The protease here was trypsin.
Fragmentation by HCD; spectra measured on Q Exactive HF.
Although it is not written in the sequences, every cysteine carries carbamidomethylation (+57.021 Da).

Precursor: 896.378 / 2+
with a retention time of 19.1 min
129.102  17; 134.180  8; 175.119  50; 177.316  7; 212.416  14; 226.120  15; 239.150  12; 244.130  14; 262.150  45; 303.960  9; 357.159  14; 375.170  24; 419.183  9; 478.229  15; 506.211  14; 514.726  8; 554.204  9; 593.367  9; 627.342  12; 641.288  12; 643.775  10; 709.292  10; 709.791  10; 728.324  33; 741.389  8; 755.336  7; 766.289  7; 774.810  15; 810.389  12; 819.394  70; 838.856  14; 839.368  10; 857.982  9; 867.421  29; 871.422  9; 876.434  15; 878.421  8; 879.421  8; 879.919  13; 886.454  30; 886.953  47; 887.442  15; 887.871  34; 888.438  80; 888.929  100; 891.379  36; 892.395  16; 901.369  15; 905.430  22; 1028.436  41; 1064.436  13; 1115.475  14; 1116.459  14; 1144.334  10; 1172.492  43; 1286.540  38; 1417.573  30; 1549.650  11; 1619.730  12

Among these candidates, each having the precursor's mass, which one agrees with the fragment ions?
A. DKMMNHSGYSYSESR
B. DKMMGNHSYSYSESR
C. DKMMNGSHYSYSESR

DKMMNGSHYSYSESR, listed as C.

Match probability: 99%
Fragment annotation: 175.119 y1+, 262.150 y2+, 478.229 y4+, 641.288 y5+, 728.324 y6+, 891.379 y7+, 1028.436 y8+, 514.726 y8++, 1115.475 y9+, 1172.492 y10+, 1286.540 y11+, 643.775 y11++, 1417.573 y12+, 709.292 y12++, 774.810 y13++, 838.856 y14++, 244.130 b2+, 375.170 b3+, 506.211 b4+, 901.369 b8+, 1064.436 b9+, 766.289 y13-NH3++, 226.120 b2-H2O+, 357.159 b3-H2O+, 887.871 p-NH3++, 709.791 y12++ isotope